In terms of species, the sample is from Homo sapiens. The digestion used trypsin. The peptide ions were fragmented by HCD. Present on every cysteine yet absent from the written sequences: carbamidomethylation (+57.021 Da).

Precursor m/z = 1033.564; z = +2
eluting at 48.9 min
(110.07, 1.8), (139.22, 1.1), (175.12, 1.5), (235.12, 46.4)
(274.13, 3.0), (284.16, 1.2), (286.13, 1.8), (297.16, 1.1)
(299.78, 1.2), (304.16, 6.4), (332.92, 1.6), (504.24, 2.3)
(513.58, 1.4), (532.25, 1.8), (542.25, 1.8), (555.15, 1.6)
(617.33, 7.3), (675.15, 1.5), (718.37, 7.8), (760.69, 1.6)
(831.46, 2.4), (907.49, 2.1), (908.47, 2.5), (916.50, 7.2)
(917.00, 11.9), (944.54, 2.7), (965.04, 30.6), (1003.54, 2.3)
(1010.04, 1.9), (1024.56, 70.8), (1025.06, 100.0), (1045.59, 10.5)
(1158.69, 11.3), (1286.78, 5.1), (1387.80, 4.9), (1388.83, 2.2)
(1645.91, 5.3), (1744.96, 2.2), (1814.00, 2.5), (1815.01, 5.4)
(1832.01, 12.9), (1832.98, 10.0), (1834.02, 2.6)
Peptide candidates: {"HPSVEETKLTLLTLAEER": "very high"}
Mods: none | Molecular formula: C90H152N24O31 | Monoisotopic mass: 2065.1055 Da | Matched intensity: 90% | Bonds covered: 15 of 17 | Protein: Protein THEMIS (THEMIS, Q8N1K5)
Fragment matches: 110.07: imm. H, 175.12: y1, 235.12: b2, 284.16: int(PSV), 304.16: y2, 504.24: y4, 532.25: b5-18, 542.25: int(PSVEE), 617.33: y5, 718.37: y6, 831.46: y7, 907.49: y16-18^2+, 916.50: y16^2+, 917.00: y16^2+ isotope, 944.54: y8, 965.04: y17^2+, 1003.54: b9-18, 1024.56: p-18^2+, 1025.06: p-17^2+, 1045.59: y9, 1158.69: y10, 1286.78: y11, 1387.80: y12, 1645.91: y14, 1744.96: y15, 1814.00: y16-18, 1832.01: y16